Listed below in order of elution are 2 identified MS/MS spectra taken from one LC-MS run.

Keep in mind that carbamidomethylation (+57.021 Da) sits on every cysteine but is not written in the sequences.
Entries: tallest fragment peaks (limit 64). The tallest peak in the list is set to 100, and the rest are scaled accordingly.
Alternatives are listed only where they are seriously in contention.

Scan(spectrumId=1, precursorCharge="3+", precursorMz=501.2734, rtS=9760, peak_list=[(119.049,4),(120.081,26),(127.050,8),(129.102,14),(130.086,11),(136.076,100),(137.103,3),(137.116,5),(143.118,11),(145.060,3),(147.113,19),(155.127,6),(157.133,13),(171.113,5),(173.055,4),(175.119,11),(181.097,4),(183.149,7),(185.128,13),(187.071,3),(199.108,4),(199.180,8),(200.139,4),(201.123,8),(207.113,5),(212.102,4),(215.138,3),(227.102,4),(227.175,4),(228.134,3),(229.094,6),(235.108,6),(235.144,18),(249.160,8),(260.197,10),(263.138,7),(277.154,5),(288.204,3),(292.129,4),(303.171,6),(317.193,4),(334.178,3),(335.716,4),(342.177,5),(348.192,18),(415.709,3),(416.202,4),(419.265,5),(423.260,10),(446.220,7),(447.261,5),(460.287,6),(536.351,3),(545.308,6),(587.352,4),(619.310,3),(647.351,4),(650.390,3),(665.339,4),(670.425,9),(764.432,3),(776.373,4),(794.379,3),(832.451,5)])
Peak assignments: [(147.11, "y1 +K"), (260.20, "y2 +L"), (423.26, "y3 +Y"), (650.39, "y5 +NI"), (764.43, "y6 +N"), (185.13, "b2 +LA"), (348.19, "b3 +Y"), (447.26, "b4 +V"), (129.10, "y1-18"), (130.09, "y1-17"), (157.13, "a2"), (419.27, "a4"), (200.14, "internal NI-28"), (207.11, "internal AY-28"), (228.13, "internal NI"), (229.09, "internal NN"), (235.11, "internal AY"), (235.14, "internal YV-28"), (249.16, "internal IY-28"), (263.14, "internal YV"), (277.15, "internal IY"), (292.13, "internal YQ"), (334.18, "internal AYV"), (342.18, "internal NNI"), (136.08, "imm(Y)")]
First choice: LAYVYQNNIYLK (confidence 99%)
Modifications: none | Chemical formula: C72H108N16O19 | Matched intensity: 58% | Protein's organism: Homo sapiens | Order taken from the database: L1-A2, Y5-Q6, N8-I9

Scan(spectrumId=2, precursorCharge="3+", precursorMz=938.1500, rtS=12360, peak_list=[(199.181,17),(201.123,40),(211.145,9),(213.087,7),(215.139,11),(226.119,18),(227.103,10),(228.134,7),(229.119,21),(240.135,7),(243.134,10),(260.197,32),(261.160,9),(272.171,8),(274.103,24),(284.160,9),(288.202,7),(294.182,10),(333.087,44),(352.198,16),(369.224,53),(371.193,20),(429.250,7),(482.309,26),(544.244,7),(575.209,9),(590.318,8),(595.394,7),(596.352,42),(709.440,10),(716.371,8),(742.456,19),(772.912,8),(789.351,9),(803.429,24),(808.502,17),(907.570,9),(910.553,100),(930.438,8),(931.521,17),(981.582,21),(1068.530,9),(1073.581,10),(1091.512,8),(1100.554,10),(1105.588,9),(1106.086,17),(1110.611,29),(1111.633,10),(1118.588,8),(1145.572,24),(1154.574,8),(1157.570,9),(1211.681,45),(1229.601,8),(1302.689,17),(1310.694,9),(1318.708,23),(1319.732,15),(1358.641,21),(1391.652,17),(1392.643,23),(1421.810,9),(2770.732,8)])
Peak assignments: [(272.17, "y2 +PR"), (369.22, "y3 +P"), (482.31, "y4 +L"), (595.39, "y5 +I"), (742.46, "y6 +F"), (910.55, "y8 +PA"), (981.58, "y9 +A"), (1110.61, "y10 +E"), (1211.68, "y11 +T"), (1421.81, "y13 +PL"), (1105.59, "y20^2"), (1157.57, "b11"), (1391.65, "b13 +SM[Oxidation]"), (352.20, "y3-17"), (1073.58, "y20-64^2"), (1154.57, "y21-17^2"), (284.16, "b3-18"), (371.19, "b4-18"), (1310.69, "b25-18^2"), (240.14, "internal APA"), (429.25, "internal PAFI"), (1106.09, "y20^2 M+1")]
First choice: TSLSVDPSRVDSM[Oxidation]PLTEAPAFILPPR (confidence 90%)
Modifications: oxidation on M13 | Chemical formula: C124H202N32O40S | Matched intensity: 42% | Protein's organism: Homo sapiens | Order taken from the database: T1-D6, P7-D11, S12-M13, P14-L15, P19-A20, P25-R26

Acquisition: Sample from Homo sapiens. Sample details: material: eutopic endometrial stromal cells; method: SILAC spike-in standard, Q Exactive LC-MS/MS. Proteins were proteolysed with trypsin. Fragmentation used: HCD.